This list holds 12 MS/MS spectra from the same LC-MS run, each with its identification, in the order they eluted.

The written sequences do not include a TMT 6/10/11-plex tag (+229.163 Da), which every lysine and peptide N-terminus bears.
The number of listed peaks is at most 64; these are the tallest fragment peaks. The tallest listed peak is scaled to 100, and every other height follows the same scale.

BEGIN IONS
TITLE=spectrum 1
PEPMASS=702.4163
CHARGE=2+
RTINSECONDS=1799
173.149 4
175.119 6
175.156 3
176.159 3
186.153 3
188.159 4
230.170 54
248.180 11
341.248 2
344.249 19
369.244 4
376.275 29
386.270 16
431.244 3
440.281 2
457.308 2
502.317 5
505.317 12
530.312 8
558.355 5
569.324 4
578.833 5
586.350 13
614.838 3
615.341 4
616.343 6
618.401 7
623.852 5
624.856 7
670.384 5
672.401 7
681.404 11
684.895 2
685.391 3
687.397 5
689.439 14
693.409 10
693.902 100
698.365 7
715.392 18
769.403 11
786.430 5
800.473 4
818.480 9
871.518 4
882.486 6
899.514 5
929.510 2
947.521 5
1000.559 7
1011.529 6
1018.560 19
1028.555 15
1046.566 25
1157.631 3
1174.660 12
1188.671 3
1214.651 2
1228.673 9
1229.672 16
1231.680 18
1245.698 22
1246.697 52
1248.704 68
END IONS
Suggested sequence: RAEEAIEK
Match confidence: secure
Modifications: only the fixed ones
Calculated mass: 1402.8186 Da
Error: -0.4 ppm
Bond coverage: 7 of 7
Residues whose order the peaks leave open: none
Peaks accounted for:
ion	m/z
y1+	376.275
y2+	505.317
y3+	618.401
y4+	689.439
y5+	818.480
y6+	947.521
y7+	1018.560
b1+	386.270
b2+	457.308
b3+	586.350
b4+	715.392
b5+	786.430
b6+	899.514
b7+	1028.555
y5-H2O+	800.473
y6-H2O+	929.510
b2-NH3+	440.281
b3-NH3+	569.324
b4-NH3+	698.365
b5-NH3+	769.403
b6-NH3+	882.486
b7-NH3+	1011.529
a3+	558.355
a4+	687.397
a6+	871.518
a7+	1000.559
precursor-H2O++	693.409
precursor-NH3++	693.902
whole tag	230.170

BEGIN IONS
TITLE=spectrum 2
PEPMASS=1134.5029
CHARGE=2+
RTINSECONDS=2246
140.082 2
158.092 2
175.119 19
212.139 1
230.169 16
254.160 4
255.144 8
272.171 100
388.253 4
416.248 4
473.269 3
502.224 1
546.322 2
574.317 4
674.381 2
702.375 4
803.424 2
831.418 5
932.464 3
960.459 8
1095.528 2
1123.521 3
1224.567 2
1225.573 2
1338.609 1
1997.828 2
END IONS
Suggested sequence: WGTQEEYTNGQQDDDPR
Match confidence: secure
Modifications: only the fixed ones
Calculated mass: 2266.9930 Da
Error: -0.8 ppm
Bond coverage: 12 of 16
Residues whose order the peaks leave open: G10-D13
Peaks accounted for:
ion	m/z
y1+	175.119
y2+	272.171
y4+	502.224
b1+	416.248
b2+	473.269
b3+	574.317
b4+	702.375
b5+	831.418
b6+	960.459
b7+	1123.521
b8+	1224.567
b9+	1338.609
y1-NH3+	158.092
y2-H2O+	254.160
y2-NH3+	255.144
a1+	388.253
a3+	546.322
a4+	674.381
a5+	803.424
a6+	932.464
a7+	1095.528
whole tag	230.169
b8+ isotope	1225.573

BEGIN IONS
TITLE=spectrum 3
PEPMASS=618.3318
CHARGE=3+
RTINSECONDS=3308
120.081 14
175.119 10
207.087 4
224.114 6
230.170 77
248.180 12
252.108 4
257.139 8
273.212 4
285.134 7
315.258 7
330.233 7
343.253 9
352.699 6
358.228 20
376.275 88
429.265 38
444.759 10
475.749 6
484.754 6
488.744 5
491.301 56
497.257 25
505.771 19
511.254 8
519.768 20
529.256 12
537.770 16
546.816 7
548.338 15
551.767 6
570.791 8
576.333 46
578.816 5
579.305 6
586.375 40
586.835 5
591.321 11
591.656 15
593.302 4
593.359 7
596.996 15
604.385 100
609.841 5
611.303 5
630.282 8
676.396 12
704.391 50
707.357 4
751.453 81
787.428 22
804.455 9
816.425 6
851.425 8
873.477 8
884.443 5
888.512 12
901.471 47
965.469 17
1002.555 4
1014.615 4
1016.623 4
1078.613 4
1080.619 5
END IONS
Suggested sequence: QAFQM(ox)NHFLDK
Match confidence: secure
Modifications: oxidation on M5
Calculated mass: 1851.9707 Da
Error: +1.5 ppm
Bond coverage: 10 of 10
Residues whose order the peaks leave open: none
Peaks accounted for:
ion	m/z
y1+	376.275
y2+	491.301
y3+	604.385
y4+	751.453
y5+	888.512
y5++	444.759
y6+	1002.555
b1+	358.228
b2+	429.265
b3+	576.333
b4+	704.391
b5+	851.425
b6+	965.469
b7++	551.767
y3-H2O+	586.375
b5-CH4SO+	787.428
b6-CH4SO+	901.471
a1+	330.233
a3+	548.338
a4+	676.396
precursor-CH4SO+++	596.996
int(NH-CO)	224.114
int(NH)	252.108
int(HF-CO)	257.139
int(HF)	285.134
imm. F	120.081
whole tag	230.170

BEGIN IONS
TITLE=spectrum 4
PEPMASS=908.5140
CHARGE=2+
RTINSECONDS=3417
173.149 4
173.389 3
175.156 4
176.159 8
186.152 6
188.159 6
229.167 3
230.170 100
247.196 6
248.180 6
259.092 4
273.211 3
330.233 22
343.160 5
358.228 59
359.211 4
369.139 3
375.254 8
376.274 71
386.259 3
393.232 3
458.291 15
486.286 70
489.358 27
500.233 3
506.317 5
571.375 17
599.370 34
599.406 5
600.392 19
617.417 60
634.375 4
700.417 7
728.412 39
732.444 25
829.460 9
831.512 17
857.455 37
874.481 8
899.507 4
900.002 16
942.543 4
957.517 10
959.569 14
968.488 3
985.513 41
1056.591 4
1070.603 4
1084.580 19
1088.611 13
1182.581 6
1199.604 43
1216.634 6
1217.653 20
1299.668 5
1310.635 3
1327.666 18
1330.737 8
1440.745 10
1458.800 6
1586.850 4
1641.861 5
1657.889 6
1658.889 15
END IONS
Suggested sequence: QQIEEQVDQIK
Match confidence: secure
Modifications: only the fixed ones
Calculated mass: 1815.0144 Da
Error: -0.5 ppm
Bond coverage: 10 of 10
Source protein: Protein lava lamp (lva, Q8MSS1)
Taxon: Drosophila melanogaster
Residues whose order the peaks leave open: none
Peaks accounted for:
ion	m/z
y1+	376.274
y2+	489.358
y3+	617.417
y4+	732.444
y5+	831.512
y6+	959.569
y7+	1088.611
y8+	1217.653
y9+	1330.737
y10+	1458.800
b1+	358.228
b2+	486.286
b3+	599.370
b4+	728.412
b5+	857.455
b6+	985.513
b7+	1084.580
b8+	1199.604
b9+	1327.666
b10+	1440.745
y3-H2O+	599.406
y3-NH3+	600.392
y6-NH3+	942.543
y7-H2O+	1070.603
b6-NH3+	968.488
b8-NH3+	1182.581
b9-NH3+	1310.635
a1+	330.233
a2+	458.291
a3+	571.375
a4+	700.417
a5+	829.460
a6+	957.517
a7+	1056.591
a9+	1299.668
precursor-H2O++	899.507
precursor-NH3++	900.002
int(EE)	259.092
int(QVD)	343.160
int(QIEE)	500.233
whole tag	230.170

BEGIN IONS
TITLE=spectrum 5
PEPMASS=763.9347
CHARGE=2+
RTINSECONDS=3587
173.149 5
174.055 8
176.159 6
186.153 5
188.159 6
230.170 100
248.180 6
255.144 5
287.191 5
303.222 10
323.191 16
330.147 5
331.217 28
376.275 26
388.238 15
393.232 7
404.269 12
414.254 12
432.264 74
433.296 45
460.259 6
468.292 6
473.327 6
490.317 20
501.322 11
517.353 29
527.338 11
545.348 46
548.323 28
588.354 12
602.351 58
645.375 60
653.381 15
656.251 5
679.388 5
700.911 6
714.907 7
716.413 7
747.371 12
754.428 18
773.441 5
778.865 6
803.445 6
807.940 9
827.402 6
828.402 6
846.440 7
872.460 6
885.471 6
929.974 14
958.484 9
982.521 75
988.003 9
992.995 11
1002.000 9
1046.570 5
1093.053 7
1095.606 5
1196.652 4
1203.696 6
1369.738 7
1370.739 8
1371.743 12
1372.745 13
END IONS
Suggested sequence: TTIPMTYNK
Match confidence: secure
Modifications: only the fixed ones
Calculated mass: 1525.8580 Da
Error: -2.1 ppm
Bond coverage: 8 of 8
Source protein: Probable cytochrome P450 6a21 (Cyp6a21, Q9V774)
Taxon: Drosophila melanogaster
Residues whose order the peaks leave open: none
Peaks accounted for:
ion	m/z
y1+	376.275
y2+	490.317
y3+	653.381
y4+	754.428
y5+	885.471
y6+	982.521
y7+	1095.606
y8+	1196.652
b1+	331.217
b2+	432.264
b3+	545.348
b5+	773.441
b2-H2O+	414.254
b3-H2O+	527.338
a1+	303.222
a2+	404.269
a3+	517.353
int(PMT)	330.147
whole tag	230.170

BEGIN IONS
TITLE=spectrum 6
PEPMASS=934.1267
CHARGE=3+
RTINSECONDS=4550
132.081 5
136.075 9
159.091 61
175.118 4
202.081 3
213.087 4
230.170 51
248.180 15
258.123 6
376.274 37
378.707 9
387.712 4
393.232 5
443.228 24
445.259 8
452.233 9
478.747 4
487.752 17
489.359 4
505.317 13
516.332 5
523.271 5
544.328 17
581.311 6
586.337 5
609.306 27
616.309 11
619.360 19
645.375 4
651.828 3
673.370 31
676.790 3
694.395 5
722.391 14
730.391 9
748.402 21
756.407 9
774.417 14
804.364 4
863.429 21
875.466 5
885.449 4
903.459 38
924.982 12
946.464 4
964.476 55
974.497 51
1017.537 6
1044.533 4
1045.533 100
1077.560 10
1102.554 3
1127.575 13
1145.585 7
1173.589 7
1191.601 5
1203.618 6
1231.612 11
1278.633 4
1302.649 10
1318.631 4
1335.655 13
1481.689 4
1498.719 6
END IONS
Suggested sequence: TNVETEAAWAYGSNITDENEK
Match confidence: secure
Modifications: only the fixed ones
Calculated mass: 2799.3605 Da
Error: -0.8 ppm
Bond coverage: 19 of 20
Source protein: Angiotensin-converting enzyme (Ance, Q10714)
Taxon: Drosophila melanogaster
Residues whose order the peaks leave open: T1-N2
Peaks accounted for:
ion	m/z
y1+	376.274
y2+	505.317
y3+	619.360
y4+	748.402
y5+	863.429
y6+	964.476
y7+	1077.560
y8+	1191.601
y9+	1278.633
y10+	1335.655
y11+	1498.719
b2+	445.259
b3+	544.328
b4+	673.370
b5+	774.417
b6+	903.459
b7+	974.497
b8+	1045.533
b9+	1231.612
b10+	1302.649
y4-H2O+	730.391
y6-H2O+	946.464
y8-H2O+	1173.589
y10-NH3+	1318.631
y11-NH3+	1481.689
b5-H2O+	756.407
b6-H2O+	885.449
a3+	516.332
a4+	645.375
a6+	875.466
a8+	1017.537
a9+	1203.618
int(SN)	202.081
int(AW)	258.123
imm. Y	136.075
imm. W	159.091
whole tag	230.170

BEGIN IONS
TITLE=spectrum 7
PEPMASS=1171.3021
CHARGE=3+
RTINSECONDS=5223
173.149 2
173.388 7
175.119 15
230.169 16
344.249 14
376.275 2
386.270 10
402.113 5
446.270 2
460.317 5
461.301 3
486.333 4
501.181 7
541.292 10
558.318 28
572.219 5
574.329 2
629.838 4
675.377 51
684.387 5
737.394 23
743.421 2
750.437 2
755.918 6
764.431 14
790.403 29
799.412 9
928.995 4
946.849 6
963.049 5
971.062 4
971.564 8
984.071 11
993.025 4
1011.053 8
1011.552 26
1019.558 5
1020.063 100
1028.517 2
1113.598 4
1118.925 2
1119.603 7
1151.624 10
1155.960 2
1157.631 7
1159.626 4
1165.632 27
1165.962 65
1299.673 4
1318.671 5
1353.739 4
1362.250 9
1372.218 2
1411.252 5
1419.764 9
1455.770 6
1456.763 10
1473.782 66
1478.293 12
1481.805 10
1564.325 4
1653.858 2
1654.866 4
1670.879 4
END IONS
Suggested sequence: RGDVLSAWSGIRPLVSDPNKDDTQSLAR
Match confidence: probable
Modifications: only the fixed ones
Calculated mass: 3510.8949 Da
Error: -3.0 ppm
Bond coverage: 10 of 27
Source protein: Glycerol-3-phosphate dehydrogenase (Gpo1, Q7K569)
Taxon: Drosophila melanogaster
Residues whose order the peaks leave open: G2-D3, V4-G10, I11-R12, P13-D17, P18-D21, S25-A27
Peaks accounted for:
ion	m/z
y1+	175.119
y4+	446.270
y5+	574.329
y6+	675.377
y7+	790.403
y11+	1473.782
y11++	737.394
y16++	993.025
b1+	386.270
b3+	558.318
b10++	629.838
b12++	764.431
b17++	1020.063
y11-H2O+	1455.770
y11-NH3+	1456.763
b3-NH3+	541.292
b11-H2O+	1353.739
b12-NH3++	755.918
b17-H2O++	1011.053
b17-NH3++	1011.552
precursor-NH3+++	1165.632
int(DPNK)	684.387
int(PNKDD)	799.412
whole tag	230.169
precursor-NH3+++ isotope	1165.962

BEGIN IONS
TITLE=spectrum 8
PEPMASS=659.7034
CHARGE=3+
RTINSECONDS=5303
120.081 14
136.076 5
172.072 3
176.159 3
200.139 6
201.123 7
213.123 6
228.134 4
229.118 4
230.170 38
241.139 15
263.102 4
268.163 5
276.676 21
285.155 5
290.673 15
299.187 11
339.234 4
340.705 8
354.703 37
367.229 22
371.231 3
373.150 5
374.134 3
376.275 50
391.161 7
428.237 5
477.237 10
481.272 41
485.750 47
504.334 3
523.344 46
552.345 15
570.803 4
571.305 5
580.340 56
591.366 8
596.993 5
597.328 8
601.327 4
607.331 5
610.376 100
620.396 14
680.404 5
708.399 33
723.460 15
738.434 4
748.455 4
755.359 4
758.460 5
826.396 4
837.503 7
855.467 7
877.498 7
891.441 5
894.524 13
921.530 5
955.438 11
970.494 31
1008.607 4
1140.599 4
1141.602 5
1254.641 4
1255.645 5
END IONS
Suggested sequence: HNVQFDLGNISFK
Match confidence: secure
Modifications: only the fixed ones
Calculated mass: 1976.0885 Da
Error: -0.1 ppm
Bond coverage: 12 of 12
Residues whose order the peaks leave open: none
Peaks accounted for:
ion	m/z
y1+	376.275
y2+	523.344
y3+	610.376
y4+	723.460
y5+	837.503
y6+	894.524
b1+	367.229
b2+	481.272
b2++	241.139
b3+	580.340
b3++	290.673
b4+	708.399
b4++	354.703
b5+	855.467
b5++	428.237
b6+	970.494
b6++	485.750
b8+	1140.599
b8++	570.803
b9+	1254.641
y6-NH3+	877.498
b6-NH3++	477.237
a1+	339.234
a3+	552.345
a4+	680.404
int(GN)	172.072
int(VQ-CO)	200.139
int(IS)	201.123
int(VQ)	228.134
int(DL)	229.118
int(FD)	263.102
int(LGN)	285.155
int(QFD)	391.161
imm. F	120.081
whole tag	230.170
b8++ isotope	571.305
b8+ isotope	1141.602
b9+ isotope	1255.645

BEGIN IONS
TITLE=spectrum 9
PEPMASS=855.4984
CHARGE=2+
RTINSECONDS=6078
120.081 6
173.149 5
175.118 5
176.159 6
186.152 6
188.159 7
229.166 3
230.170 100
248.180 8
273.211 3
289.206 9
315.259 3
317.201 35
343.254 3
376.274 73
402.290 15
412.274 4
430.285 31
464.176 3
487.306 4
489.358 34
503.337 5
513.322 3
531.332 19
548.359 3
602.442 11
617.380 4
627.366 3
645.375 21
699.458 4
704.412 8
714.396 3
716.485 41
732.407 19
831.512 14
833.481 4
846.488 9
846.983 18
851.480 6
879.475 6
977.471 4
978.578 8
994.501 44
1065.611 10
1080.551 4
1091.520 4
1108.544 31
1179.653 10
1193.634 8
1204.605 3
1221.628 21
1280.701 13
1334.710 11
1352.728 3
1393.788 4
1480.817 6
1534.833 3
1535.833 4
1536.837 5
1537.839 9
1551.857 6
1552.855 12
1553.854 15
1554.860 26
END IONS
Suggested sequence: SLTNSFDNLLK
Match confidence: secure
Modifications: only the fixed ones
Calculated mass: 1708.9765 Da
Error: +3.3 ppm
Bond coverage: 10 of 10
Source protein: FI17814p1 (plx, E1JJ52)
Taxon: Drosophila melanogaster
Residues whose order the peaks leave open: none
Peaks accounted for:
ion	m/z
y1+	376.274
y2+	489.358
y3+	602.442
y4+	716.485
y5+	831.512
y6+	978.578
y7+	1065.611
y8+	1179.653
y9+	1280.701
y10+	1393.788
b1+	317.201
b2+	430.285
b3+	531.332
b4+	645.375
b5+	732.407
b6+	879.475
b7+	994.501
b8+	1108.544
b9+	1221.628
b10+	1334.710
y4-NH3+	699.458
b2-H2O+	412.274
b3-H2O+	513.322
b4-H2O+	627.366
b5-H2O+	714.396
b7-NH3+	977.471
b8-NH3+	1091.520
b9-NH3+	1204.605
a1+	289.206
a2+	402.290
a3+	503.337
a4+	617.380
a5+	704.412
a6+	851.480
a8+	1080.551
a9+	1193.634
precursor-H2O++	846.488
precursor-NH3++	846.983
int(NSFD)	464.176
imm. F	120.081
whole tag	230.170

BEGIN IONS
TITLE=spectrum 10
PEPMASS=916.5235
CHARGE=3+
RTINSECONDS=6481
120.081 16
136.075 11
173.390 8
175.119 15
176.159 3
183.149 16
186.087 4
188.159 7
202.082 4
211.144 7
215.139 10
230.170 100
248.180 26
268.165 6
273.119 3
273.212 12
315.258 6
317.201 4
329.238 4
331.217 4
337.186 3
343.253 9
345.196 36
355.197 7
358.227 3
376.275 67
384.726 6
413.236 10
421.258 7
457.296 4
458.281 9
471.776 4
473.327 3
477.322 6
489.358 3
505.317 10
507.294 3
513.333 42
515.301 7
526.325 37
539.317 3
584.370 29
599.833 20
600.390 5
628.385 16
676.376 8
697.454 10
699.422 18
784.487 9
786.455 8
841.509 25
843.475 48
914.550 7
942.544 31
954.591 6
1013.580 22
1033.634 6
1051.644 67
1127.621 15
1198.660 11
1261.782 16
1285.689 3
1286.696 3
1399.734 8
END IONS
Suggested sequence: DLGLASGVANASNSPIPLGSLAHK
Match confidence: probable
Modifications: only the fixed ones
Calculated mass: 2746.5383 Da
Error: +3.8 ppm
Bond coverage: 22 of 23
Residues whose order the peaks leave open: P15-I16
Peaks accounted for:
ion	m/z
y1+	376.275
y2+	513.333
y3+	584.370
y4+	697.454
y5+	784.487
y6+	841.509
y6++	421.258
y7+	954.591
y8+	1051.644
y8++	526.325
y10+	1261.782
b1+	345.196
b2+	458.281
b3+	515.301
b4+	628.385
b5+	699.422
b6+	786.455
b7+	843.475
b8+	942.544
b9+	1013.580
b10+	1127.621
b11+	1198.660
b12+	1285.689
b13+	1399.734
y8-H2O+	1033.634
a1+	317.201
a4+	600.390
a8+	914.550
int(PI-CO)	183.149
int(AN)	186.087
int(SN)	202.082
int(PI)	211.144
int(PLG)	268.165
int(NAS)	273.119
int(PLGS)	355.197
int(PLGSLA)	539.317
whole tag	230.170
b12+ isotope	1286.696

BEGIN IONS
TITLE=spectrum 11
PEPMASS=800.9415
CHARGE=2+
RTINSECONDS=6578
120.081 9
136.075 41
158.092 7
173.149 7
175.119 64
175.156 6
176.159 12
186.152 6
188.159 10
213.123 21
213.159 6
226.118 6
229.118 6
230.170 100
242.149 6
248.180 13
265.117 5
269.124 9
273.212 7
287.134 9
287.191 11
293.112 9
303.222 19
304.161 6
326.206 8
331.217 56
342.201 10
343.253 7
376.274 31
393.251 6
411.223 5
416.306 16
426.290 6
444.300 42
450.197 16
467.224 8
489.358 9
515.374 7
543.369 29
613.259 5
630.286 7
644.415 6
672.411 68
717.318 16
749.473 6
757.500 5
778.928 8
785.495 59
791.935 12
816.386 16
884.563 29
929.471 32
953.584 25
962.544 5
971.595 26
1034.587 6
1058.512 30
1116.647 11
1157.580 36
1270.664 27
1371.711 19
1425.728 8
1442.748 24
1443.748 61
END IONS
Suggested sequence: TIVELVSYYER
Match confidence: secure
Modifications: only the fixed ones
Calculated mass: 1599.8711 Da
Error: -1.7 ppm
Bond coverage: 10 of 10
Source protein: Protein vav (Vav, Q9NHV9)
Taxon: Drosophila melanogaster
Residues whose order the peaks leave open: none
Peaks accounted for:
ion	m/z
y1+	175.119
y2+	304.161
y3+	467.224
y4+	630.286
y5+	717.318
y6+	816.386
y7+	929.471
y8+	1058.512
y9+	1157.580
y10+	1270.664
b1+	331.217
b2+	444.300
b3+	543.369
b4+	672.411
b5+	785.495
b6+	884.563
b7+	971.595
y1-NH3+	158.092
y2-NH3+	287.134
y3-NH3+	450.197
y4-NH3+	613.259
b2-H2O+	426.290
b7-H2O+	953.584
b8-H2O+	1116.647
a1+	303.222
a2+	416.306
a3+	515.374
a4+	644.415
a5+	757.500
precursor-H2O++	791.935
int(IV)	213.159
int(VE)	229.118
int(YE-CO)	265.117
int(YE)	293.112
int(IVE)	342.201
imm. Y	136.075
whole tag	230.170

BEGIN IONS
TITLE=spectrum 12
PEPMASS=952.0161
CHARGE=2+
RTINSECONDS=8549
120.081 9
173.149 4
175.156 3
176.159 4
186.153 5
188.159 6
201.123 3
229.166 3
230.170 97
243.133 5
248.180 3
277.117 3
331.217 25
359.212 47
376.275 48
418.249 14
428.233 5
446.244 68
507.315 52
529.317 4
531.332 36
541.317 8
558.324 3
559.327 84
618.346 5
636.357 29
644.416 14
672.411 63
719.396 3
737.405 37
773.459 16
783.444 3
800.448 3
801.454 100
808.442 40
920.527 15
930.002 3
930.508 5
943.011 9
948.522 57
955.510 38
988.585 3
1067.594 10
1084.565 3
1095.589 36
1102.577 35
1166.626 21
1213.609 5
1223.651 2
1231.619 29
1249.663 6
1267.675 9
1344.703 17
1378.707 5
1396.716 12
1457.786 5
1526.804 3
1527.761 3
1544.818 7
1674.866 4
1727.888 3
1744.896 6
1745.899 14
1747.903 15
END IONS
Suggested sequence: ESLLEFFATEMK
Match confidence: secure
Modifications: only the fixed ones
Calculated mass: 1902.0214 Da
Error: -2.0 ppm
Bond coverage: 11 of 11
Source protein: Isoleucine--tRNA ligase, cytoplasmic (IleRS, Q8MSW0)
Taxon: Drosophila melanogaster
Residues whose order the peaks leave open: none
Peaks accounted for:
ion	m/z
y1+	376.275
y2+	507.315
y3+	636.357
y4+	737.405
y5+	808.442
y6+	955.510
y7+	1102.577
y8+	1231.619
y9+	1344.703
y10+	1457.786
y11+	1544.818
b1+	359.212
b2+	446.244
b3+	559.327
b4+	672.411
b5+	801.454
b6+	948.522
b7+	1095.589
b8+	1166.626
b9+	1267.675
b10+	1396.716
b11+	1527.761
y3-H2O+	618.346
y4-H2O+	719.396
y7-H2O+	1084.565
y8-H2O+	1213.609
y11-H2O+	1526.804
b2-H2O+	428.233
b3-H2O+	541.317
b5-H2O+	783.444
b6-H2O+	930.508
b9-H2O+	1249.663
b10-H2O+	1378.707
a1+	331.217
a2+	418.249
a3+	531.332
a4+	644.416
a5+	773.459
a6+	920.527
a7+	1067.594
precursor-H2O++	943.011
int(SL)	201.123
int(LE)	243.133
int(EF)	277.117
imm. F	120.081
whole tag	230.170

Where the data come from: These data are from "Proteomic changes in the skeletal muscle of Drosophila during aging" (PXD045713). Source species: Drosophila melanogaster. The sample: run type: fraction series; strain: w1118; material: thorax (skeletal muscle), male; mixed conditions: age 1 week and 8 weeks; fraction: 3. Digestion of the proteins employed trypsin. Instrument = Orbitrap Fusion; fragmentation = HCD.